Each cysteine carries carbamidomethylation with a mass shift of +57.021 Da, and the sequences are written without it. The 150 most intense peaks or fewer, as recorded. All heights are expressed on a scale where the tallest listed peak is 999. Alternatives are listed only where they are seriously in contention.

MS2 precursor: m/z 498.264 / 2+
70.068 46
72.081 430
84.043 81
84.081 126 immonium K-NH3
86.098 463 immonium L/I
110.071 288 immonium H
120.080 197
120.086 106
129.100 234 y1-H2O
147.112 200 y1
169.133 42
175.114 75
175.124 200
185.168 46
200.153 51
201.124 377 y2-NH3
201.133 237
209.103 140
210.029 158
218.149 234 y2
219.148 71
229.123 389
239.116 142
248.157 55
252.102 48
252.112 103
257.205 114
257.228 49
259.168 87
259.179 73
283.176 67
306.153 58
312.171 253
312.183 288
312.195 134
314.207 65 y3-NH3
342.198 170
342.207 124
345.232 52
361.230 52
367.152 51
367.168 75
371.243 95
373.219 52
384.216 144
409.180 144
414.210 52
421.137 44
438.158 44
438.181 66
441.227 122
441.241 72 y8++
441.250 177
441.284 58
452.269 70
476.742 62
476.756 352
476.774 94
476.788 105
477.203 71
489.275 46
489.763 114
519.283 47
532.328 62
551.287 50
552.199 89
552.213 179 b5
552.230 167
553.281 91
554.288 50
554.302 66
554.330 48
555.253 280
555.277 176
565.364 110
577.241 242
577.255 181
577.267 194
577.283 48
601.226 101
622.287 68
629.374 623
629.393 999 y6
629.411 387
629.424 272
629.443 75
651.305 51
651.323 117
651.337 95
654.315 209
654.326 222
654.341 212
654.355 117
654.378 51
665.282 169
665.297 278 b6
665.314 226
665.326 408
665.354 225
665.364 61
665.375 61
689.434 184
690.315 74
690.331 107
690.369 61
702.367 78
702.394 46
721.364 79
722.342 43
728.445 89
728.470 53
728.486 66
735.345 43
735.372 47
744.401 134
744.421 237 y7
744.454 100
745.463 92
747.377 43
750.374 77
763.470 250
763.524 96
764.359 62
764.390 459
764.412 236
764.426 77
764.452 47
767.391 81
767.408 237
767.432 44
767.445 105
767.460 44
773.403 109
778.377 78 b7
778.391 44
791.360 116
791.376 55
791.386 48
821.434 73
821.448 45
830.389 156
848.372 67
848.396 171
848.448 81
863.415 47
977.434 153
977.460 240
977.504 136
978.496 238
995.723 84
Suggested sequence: [Carbamyl]-AHDANLIAK - probable, 85%
Mods: carbamylation on the N-terminus | Share of listed intensity explained: 19% | Backbone bonds with an ion: 7 of 8 | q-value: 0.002 | Measured neutral mass: 994.513 Da | Order not fixed by the main ion series: A4-N5

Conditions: The sample material stems from Streptomyces globisporus. Streptomyces isolates from the rhizosphere of wild medicinal plants are screened for novel bioactive compounds, with shotgun proteomics used to support discovery and characterization. Isolates were grown in ISP-4 broth for three days and their intracellular proteins were profiled. Conditions of this sample: material: mycelium; setting: rhizosphere isolate of wild medicinal plants; medium: ISP-4 broth; time: 3 days growth; extract: intracellular proteins, tryptic digest. Peptides were produced with trypsin as the protease. Spectra from TripleTOF 5600.